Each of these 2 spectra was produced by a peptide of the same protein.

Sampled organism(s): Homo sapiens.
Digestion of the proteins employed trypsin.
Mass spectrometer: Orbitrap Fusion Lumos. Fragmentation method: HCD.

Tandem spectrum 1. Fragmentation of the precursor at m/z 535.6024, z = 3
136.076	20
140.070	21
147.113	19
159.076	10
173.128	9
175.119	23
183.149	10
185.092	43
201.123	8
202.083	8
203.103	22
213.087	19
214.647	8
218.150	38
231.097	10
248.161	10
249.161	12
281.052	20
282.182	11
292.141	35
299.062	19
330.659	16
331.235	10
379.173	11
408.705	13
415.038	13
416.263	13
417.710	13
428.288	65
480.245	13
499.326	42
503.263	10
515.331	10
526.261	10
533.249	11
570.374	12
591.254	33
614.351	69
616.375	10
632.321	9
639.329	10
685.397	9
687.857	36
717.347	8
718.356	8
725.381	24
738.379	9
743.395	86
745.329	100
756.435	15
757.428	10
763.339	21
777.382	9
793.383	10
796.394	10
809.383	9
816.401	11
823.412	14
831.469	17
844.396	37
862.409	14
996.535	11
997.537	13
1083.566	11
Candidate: ETPH(cam)SPGVEDAPIAK
Probability correct: 0.90
Annotation:
y1 147.11
y2 218.15
y3 331.24
y4 428.29
y4++ 214.65
y5 499.33
y6 614.35
y7 743.40
y10 996.54
y11 1083.57
y12++ 639.33
y13++ 687.86
y14++ 738.38
b2 231.10
b7 763.34
b8 862.41
y2-NH3 201.12
y7-H2O 725.38
b2-H2O 213.09
b5-H2O 591.25
b7-H2O 745.33
b8-H2O 844.40
a2 203.10
internal SP 185.09
internal API 282.18
internal PH(cam) 292.14
internal PH(cam)S 379.17
internal PH(cam)SPG 533.25
y10 isotope 997.54

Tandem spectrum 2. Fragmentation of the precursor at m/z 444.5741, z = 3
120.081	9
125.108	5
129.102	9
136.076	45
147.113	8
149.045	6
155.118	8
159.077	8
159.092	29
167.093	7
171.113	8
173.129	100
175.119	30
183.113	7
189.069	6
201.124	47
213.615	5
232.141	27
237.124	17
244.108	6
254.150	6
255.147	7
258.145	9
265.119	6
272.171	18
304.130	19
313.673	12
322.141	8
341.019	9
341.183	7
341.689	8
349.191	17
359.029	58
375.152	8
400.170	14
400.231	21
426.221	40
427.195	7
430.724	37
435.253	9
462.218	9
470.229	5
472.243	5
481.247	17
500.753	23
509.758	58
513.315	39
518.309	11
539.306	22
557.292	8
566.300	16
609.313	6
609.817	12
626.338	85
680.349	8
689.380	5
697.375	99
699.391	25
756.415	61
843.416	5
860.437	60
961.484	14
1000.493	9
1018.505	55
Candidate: LSLGTYASLH(cam)GR
Probability correct: 0.90
Annotation:
y1 175.12
y2 232.14
y3 426.22
y3++ 213.62
y4 539.31
y5 626.34
y5++ 313.67
y6 697.38
y6++ 349.19
y7 860.44
y7++ 430.72
y8 961.48
y8++ 481.25
y9 1018.51
y9++ 509.76
y10++ 566.30
y11++ 609.82
b2 201.12
y5-NH3 609.31
y6-NH3 680.35
y7-NH3 843.42
y8-H2O++ 472.24
y9-H2O 1000.49
y9-H2O++ 500.75
y10-H2O++ 557.29
b2-H2O 183.11
a2 173.13
internal GT 159.08
internal LG 171.11
internal TY-CO 237.12
internal SLG 258.15
internal TY 265.12
internal GTY-H2O 304.13
internal GTY 322.14
imm. Y 136.08

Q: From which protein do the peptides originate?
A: LIM domain and actin-binding protein 1 (LIMA1, Q9UHB6).

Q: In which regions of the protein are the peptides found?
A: LSLGTYASLHGR (424-435), ETPHSPGVEDAPIAK (486-500).

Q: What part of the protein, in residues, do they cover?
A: Coverage by residue: 27 of 759 (4%).